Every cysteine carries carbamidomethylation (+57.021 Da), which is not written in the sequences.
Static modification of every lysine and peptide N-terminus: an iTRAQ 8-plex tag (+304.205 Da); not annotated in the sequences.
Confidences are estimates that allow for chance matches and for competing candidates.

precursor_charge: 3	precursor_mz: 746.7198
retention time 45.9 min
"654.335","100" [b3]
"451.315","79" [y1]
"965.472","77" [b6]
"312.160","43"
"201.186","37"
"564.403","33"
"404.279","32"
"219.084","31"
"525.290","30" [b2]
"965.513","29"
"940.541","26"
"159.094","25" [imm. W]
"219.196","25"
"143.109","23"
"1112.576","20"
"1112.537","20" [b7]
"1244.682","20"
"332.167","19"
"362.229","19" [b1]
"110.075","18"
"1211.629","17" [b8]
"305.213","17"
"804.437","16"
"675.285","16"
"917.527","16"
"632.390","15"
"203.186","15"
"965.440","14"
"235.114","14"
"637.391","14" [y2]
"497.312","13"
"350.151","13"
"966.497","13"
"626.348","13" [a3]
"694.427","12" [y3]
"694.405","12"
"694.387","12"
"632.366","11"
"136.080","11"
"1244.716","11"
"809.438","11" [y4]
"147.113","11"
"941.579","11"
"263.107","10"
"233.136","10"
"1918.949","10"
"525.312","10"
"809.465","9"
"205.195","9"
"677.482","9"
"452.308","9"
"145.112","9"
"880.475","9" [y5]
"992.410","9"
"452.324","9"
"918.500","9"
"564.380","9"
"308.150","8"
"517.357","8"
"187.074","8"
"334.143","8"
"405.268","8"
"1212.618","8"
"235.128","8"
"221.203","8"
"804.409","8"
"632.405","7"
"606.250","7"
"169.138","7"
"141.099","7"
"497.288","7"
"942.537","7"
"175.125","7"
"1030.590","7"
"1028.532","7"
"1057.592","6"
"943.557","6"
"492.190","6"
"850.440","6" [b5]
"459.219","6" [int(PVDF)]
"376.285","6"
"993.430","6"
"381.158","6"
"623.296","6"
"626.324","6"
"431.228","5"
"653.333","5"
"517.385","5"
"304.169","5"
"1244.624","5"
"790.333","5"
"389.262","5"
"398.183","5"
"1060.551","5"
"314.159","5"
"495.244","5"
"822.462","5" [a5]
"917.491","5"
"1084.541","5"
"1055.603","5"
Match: GYEPVDFVFADGWK
Estimated confidence: 99%
Formula: C93[13C]14H152N22[15N]2O28
Monoisotopic mass: 2237.1618 Da
Intensity explained: 31%
Cleavages seen: 12 of 13
Measured neutral mass: 2237.138 Da

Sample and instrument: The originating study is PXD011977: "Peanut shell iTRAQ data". The sample under study is from Arachis hypogaea. Sample conditions: run type: fraction series; material: shell; extract: high-pH reversed-phase peptide fraction; itraq channels: mixed treatment conditions. The peptides come from proteins digested with trypsin. Instrument for these spectra: TripleTOF 5600.